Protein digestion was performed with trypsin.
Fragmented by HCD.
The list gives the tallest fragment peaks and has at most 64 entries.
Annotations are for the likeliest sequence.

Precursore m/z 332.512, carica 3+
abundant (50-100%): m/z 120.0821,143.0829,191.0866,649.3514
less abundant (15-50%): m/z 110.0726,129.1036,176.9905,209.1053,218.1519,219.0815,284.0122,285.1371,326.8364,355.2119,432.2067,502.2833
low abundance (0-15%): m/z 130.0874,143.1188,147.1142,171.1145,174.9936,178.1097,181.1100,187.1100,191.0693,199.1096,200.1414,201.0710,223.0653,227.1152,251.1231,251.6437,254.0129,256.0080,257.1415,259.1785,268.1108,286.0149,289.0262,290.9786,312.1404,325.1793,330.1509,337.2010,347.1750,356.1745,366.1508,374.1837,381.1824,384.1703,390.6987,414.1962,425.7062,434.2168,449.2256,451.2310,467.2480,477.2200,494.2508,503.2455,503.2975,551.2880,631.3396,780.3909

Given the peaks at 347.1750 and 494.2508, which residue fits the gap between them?
Gap 147.0758: phenylalanine (F), residue mass 147.0684.

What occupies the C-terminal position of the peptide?
Lysine, symbol K.

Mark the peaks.
147.1142: y1 +K
218.1519: y2 +A
355.2119: y3 +H
178.1097: y3++
502.2833: y4 +F
251.6437: y4++
649.3514: y5 +F
325.1793: y5++
780.3909: y6 +M
390.6987: y6++
434.2168: y7++ +S
347.1750: b3 +KSM
494.2508: b4 +F
129.1036: y1-H2O
130.0874: y1-NH3
200.1414: y2-H2O
337.2010: y3-H2O
425.7062: y7-NH3++
199.1096: b2-NH3
330.1509: b3-NH3
477.2200: b4-NH3
381.1824: b6-NH3++
326.8364: prec-NH3+++
181.1100: int HA-CO
191.0866: int SM-CO
201.0710: int SM-H2O
209.1053: int HA
219.0815: int SM
257.1415: int FH-CO
285.1371: int FH
356.1745: int FHA
366.1508: int SMF
432.2067: int FFH
503.2455: int FFHA
110.0726: imm. H
120.0821: imm. F

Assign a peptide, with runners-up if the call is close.
KSMFFHAK [0.99]

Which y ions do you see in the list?
y1, y2, y3, y4, y5, y6 and y7.

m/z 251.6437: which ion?
m/z 251.6437 = y4++; the last 4 residues (FHAK), charge 2+.

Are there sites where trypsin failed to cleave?
Missed cleavages: 1; C-terminal to K1.

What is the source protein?
Thiamine transporter 2 (SLC19A3, Q9BZV2), residues 195 to 202.